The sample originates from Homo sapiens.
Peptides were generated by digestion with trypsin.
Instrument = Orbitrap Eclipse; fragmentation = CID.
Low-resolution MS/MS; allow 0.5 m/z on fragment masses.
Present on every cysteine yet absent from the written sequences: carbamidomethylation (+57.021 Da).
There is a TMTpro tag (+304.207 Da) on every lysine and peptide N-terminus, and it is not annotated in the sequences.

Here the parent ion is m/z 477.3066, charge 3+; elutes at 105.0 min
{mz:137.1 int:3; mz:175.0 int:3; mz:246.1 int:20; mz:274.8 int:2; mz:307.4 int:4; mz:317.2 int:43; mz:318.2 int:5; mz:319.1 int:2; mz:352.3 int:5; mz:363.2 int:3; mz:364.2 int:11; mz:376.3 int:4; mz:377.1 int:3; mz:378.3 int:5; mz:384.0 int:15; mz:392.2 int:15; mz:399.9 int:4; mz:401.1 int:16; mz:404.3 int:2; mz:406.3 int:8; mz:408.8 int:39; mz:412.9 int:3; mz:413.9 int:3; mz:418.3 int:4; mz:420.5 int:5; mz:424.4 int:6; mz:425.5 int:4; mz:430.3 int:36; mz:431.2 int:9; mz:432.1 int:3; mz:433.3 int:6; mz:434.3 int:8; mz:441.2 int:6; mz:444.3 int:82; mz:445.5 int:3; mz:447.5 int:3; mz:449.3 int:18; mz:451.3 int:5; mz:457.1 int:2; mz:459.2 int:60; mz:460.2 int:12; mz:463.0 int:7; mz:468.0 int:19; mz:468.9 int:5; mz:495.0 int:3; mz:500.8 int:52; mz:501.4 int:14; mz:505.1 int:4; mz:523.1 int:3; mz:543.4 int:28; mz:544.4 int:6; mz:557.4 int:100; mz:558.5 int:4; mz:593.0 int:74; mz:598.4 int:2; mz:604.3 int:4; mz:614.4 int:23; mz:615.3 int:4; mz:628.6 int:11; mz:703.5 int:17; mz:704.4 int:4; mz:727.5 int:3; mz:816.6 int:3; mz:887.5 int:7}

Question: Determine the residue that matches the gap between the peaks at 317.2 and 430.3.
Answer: The residue matching the gap of 113.1 is leucine or isoleucine (L/I), residue mass 113.1.

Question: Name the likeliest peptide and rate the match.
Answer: LGEVLALLAAR
Estimated probability: 0.99
Other contenders: none

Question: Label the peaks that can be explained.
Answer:
175.0	y1+
246.1	y2+
317.2	y3+
364.2	y7++
408.8	b5++
418.3	b1+
430.3	y4+
431.2	y4+ iso1
444.3	b6++
500.8	b7++
543.4	y5+
544.4	y5+ iso1
557.4	b8++
593.0	b9++
604.3	b3+
614.4	y6+
615.3	y6+ iso1
628.6	b10++
703.5	b4+
704.4	b4+ iso1
727.5	y7+
816.6	b5+
887.5	b6+

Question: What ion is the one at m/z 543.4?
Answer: m/z 543.4 is labelled y5+, which refers to the last 5 residues (LLAAR), charge 1+.

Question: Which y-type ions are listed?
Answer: y1, y2, y3, y4, y5, y6 and y7.